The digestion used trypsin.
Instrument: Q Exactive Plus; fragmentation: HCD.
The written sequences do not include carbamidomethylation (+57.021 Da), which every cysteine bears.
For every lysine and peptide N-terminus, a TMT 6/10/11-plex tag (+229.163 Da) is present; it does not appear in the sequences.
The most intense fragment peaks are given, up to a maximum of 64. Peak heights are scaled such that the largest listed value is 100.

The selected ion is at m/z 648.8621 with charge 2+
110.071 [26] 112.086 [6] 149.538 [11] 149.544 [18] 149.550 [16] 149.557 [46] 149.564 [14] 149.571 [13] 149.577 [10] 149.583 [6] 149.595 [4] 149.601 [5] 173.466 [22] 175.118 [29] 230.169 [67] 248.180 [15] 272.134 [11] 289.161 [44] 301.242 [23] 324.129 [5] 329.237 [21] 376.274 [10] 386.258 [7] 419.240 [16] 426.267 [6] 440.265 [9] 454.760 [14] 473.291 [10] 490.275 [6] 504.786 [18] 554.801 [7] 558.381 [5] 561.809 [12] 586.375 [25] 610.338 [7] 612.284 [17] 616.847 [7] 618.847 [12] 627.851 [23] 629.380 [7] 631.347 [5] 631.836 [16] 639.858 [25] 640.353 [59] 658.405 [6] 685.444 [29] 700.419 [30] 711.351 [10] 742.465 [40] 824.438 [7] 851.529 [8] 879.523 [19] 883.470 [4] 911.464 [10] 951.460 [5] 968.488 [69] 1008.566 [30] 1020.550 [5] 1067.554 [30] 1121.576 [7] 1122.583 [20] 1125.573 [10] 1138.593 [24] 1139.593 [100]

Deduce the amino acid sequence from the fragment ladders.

The precursor ion (m/z 648.8621, charge 2+) has a neutral mass of 1295.710 Da.

Reading the y ions from the C-terminus, with water plus a proton (19.018) as the start:
y1 175.118: +156.100 = R
y2 289.161: +114.043 = N
y ion 612.284: +323.123 = a mass that would fit H + W
y ion 711.351: +99.067 = V
y ion 824.438: +113.087 = L/I
y ion 911.464: +87.026 = S
y ion 968.488: +57.024 = G
Mass difference, last y ion to MH+: 328.23 = V with the terminal +229.16

b series (read from the N-terminus; start 1.007, a proton):
b1 329.237: +328.230 = V with the terminal +229.16
b2 386.258: +57.021 = G
b3 473.291: +87.033 = S
b4 586.375: +113.084 = L/I
b5 685.444: +99.069 = V
b6 742.465: +57.021 = G
b7 879.523: +137.058 = H
b8 1008.566: +129.043 = E
What remains between the final b ion and the whole peptide (MH+, less water)? 270.14 = a mass that would fit N + R

The matching peptide is VGSLVGHENR; 1295.715 Da is its calculated mass. The masses do not tell L from I, so that choice is not read from the ladders.

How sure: very strong
Ion assignments:
imm. H: 110.071
imm. R-NH3: 112.086
y1: 175.118
intact tag: 230.169
y2-NH3: 272.134
y2: 289.161
a1: 301.242
int. GHE: 324.129
b1: 329.237
b2: 386.258
b7(2+): 440.265
b3: 473.291
b8(2+): 504.786
a4: 558.381
b9(2+): 561.809
b4: 586.375
y5: 612.284
precursor-H2O(2+): 639.858
precursor-NH3(2+): 640.353
b5: 685.444
y6: 711.351
b6: 742.465
y7: 824.438
a7: 851.529
b7: 879.523
y8: 911.464
y9-NH3: 951.460
y9: 968.488
b8: 1008.566